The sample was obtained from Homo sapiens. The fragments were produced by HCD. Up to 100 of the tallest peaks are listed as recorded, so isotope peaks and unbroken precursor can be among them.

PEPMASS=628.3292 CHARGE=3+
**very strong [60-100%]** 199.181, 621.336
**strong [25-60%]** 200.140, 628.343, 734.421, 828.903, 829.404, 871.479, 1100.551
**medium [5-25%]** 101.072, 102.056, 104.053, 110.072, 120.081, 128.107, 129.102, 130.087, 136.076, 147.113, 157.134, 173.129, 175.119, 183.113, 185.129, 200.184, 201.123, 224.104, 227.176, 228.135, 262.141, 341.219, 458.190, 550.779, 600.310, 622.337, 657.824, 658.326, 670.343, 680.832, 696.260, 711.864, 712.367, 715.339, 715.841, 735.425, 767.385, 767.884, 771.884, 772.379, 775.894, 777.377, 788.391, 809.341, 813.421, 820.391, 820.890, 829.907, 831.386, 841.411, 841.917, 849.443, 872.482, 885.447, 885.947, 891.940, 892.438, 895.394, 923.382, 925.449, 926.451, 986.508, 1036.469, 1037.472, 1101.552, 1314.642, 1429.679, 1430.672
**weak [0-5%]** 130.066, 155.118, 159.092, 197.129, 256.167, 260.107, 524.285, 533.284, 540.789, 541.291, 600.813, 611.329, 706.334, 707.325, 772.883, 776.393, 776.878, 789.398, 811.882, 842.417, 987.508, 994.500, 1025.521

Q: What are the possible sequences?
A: IINIDDVNDHLPTFTR
Estimated confidence: 99%

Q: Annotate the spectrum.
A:
621.336: y5
199.181: a2
828.903: y14²⁺
200.140: int IN-CO
1100.551: y9
871.479: y7
829.404: y14²⁺ iso1
734.421: y6
715.339: y12²⁺
622.337: y5 iso1
227.176: b2
228.135: int IN
120.081: imm F
715.841: y12²⁺ iso1
110.072: imm H
175.119: y1
771.884: y13²⁺
657.824: y11²⁺
1429.679: y12
341.219: b3
986.508: y8
772.379: y13²⁺ iso1
820.391: y14-NH3²⁺
1101.552: y9 iso1
820.890: y14-NH3²⁺ iso1
600.310: y10²⁺
872.482: y7 iso1
885.447: y15²⁺
658.326: y11²⁺ iso1
1430.672: y12 iso1
735.425: y6 iso1
458.190: int NIDD
200.184: a2 iso1
1314.642: y11
829.907: y14²⁺ iso2
885.947: y15²⁺ iso1
550.779: y9²⁺
600.813: y10²⁺ iso1
772.883: y13²⁺ iso2
524.285: y4
987.508: y8 iso1
706.334: y12-H2O²⁺

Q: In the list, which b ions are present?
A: b2 and b3.

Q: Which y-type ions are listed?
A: y1, y4, y5, y6, y7, y8, y9, y10, y11, y12, y13, y14 and y15.